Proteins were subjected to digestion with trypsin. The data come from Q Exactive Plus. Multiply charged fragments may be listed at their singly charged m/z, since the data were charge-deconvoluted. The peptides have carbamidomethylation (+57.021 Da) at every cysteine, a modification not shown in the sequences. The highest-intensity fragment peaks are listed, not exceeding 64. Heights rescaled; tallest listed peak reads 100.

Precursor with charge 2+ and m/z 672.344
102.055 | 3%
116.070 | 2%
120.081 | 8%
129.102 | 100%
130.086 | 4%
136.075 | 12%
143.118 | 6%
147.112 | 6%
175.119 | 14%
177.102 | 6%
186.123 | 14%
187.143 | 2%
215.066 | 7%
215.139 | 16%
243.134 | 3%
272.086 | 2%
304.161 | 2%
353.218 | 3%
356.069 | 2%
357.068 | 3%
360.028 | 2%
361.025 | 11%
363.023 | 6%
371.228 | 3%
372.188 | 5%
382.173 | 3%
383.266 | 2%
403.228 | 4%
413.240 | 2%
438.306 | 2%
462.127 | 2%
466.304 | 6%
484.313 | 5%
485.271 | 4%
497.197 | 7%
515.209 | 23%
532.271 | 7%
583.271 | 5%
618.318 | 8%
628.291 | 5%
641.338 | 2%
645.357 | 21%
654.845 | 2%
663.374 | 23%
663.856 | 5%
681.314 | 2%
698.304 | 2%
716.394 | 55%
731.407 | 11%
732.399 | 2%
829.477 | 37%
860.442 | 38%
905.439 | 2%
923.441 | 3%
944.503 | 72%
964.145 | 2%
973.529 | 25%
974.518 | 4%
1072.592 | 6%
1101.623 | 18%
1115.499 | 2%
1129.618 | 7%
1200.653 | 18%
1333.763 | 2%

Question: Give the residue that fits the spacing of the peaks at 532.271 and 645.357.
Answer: The gap is 113.086, which matches leucine or isoleucine (L/I), residue mass 113.084.

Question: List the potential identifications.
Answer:
#1 (+27.99)-DAGKDIALEVER, 85%

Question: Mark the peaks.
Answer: y1 (175.119) | y2 (304.161) | y3 (403.228) | y4 (532.271) | y5 (645.357) | y6 (716.394) | y7 (829.477) | y8 (944.503) | y9 (1072.592) | y10 (1129.618) | y11 (1200.653) | b2 (215.066) | b3 (272.086) | b5 (515.209) | b6 (628.291) | b4-H2O (382.173) | b5-H2O (497.197) | b7-H2O (681.314) | b9-H2O (923.441) | GK internal (186.123) | LE-CO internal (215.139) | LE internal (243.134) | AGKD internal (372.188) | DIAL internal (413.240) | immonium E (102.055)

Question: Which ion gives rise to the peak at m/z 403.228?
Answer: m/z 403.228 represents y3, namely the last 3 residues (VER), charge 1+.

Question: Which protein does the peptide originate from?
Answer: Tail-specific protease (BKM63_08145, A0A1J7CML4), residues 396 to 407 (not unique: other genes encoding it, 1).

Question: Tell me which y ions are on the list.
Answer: y1, y2, y3, y4, y5, y6, y7, y8, y9, y10 and y11.